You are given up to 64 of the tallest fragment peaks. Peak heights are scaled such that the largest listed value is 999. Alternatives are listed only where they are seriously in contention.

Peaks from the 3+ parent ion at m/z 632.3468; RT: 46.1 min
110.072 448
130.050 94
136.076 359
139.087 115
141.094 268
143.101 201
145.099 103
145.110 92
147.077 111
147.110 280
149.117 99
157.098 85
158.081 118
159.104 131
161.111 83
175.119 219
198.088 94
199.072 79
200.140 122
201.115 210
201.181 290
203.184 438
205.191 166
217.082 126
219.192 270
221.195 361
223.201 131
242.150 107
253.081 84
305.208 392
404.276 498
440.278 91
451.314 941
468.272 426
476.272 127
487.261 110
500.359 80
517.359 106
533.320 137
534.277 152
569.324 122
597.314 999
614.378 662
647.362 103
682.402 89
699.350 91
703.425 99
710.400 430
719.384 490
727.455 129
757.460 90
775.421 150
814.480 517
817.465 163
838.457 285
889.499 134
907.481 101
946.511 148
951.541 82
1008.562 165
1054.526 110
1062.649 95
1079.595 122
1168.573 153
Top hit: (itraq8)-YELQSENLYK(itraq8)
Probability correct: 99%
Other candidates: nothing close
Elemental formula: C72[13C]14H135N19[15N]2O26; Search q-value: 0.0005; Neutral mass: 1894.019 Da; Order not fixed by the main ion series: S5-E6
Ion assignments: immonium Y (136.076), cleaved tag (305.208), a1+ (440.278), y1+ (451.314), b1+ (468.272), a2+ (569.324), b2+ (597.314), y2+ (614.378), a3+ (682.402), b3+ (710.400), y3+ (727.455), b4+ (838.457), b5-H2O+ (907.481), b6+ (1054.526), b7+ (1168.573)

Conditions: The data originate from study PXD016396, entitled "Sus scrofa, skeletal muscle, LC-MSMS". The sample material stems from Sus scrofa domesticus. Experimental condition: run type: fraction series; strain: Duroc x Landrace x Large White crossbred; material: longissimus dorsi skeletal muscle; multiplexed diets: control (1.31% lysine), lysine deficiency (0.83% lysine), lysine rescue, pooled reference; fraction: 10. Protease used: trypsin. Run on Orbitrap Fusion, fragmented with HCD.